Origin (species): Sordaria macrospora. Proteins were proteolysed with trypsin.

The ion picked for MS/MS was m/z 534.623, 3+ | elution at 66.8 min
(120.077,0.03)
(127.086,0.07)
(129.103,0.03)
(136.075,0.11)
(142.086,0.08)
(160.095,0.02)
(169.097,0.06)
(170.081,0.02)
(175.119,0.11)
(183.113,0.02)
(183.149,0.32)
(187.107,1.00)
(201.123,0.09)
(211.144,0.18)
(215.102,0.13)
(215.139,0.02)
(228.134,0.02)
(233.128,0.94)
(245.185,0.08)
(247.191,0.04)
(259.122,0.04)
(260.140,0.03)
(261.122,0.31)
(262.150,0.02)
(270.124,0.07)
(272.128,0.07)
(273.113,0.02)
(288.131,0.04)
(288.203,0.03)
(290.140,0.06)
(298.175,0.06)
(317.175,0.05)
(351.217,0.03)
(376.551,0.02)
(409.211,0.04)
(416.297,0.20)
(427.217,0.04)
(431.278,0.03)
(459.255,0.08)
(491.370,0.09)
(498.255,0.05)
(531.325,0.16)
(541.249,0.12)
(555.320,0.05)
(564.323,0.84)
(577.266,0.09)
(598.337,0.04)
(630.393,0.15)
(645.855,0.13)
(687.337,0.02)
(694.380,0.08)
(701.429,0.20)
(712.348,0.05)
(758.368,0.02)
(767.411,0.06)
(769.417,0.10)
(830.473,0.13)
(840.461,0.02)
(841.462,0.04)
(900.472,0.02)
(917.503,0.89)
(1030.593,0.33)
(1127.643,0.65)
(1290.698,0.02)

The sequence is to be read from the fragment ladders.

Precursor m/z 534.623 at 3+ works out to 1600.847 Da neutral mass.

For the y series, read from the C-terminus and start from water plus a proton (19.018):
y1 175.119: +156.101 = R
y2 288.203: +113.084 = L/I
y3 416.297: +128.094 = K
y4 531.325: +115.028 = D
y5 630.393: +99.068 = V
y6 701.429: +71.036 = A
y7 830.473: +129.044 = E
y8 917.503: +87.030 = S
y9 1030.593: +113.090 = L/I
y10 1127.643: +97.050 = P
y11 1290.698: +163.055 = Y
Mass difference, last y ion to MH+: 311.16 = a gap of unknown composition

Together the steps give [311.16]YPLSEAVDKLR, with each open stretch written as its mass. L stands for leucine or isoleucine, which have the same mass.

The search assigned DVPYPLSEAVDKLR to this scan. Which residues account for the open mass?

311.16 Da is DVP, whose residues add up to 311.148.
Total: 1600.846 Da calculated, 1600.847 Da from the precursor.

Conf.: very strong, 99%
Peak assignments:
ion	m/z
a2	187.107
internal PY-CO	233.128
y8	917.503
y10^2	564.323
y10	1127.643
y9	1030.593
internal PL-CO	183.149
internal PY	261.122
y3	416.297
y6	701.429
internal PL	211.144
y4	531.325
y5	630.393
b2	215.102
y7	830.473
y11^2	645.855
immonium Y	136.075
y1	175.119
internal LS	201.123
y8^2	459.255
y12^2	694.380
internal PLS	298.175
internal PLSEA	498.255
y10-H2O^2	555.320
internal PLSE	427.217
y6^2	351.217
y2	288.203
internal LS-H2O	183.113
internal PYPLSE	687.337
y8-NH3	900.472
y11	1290.698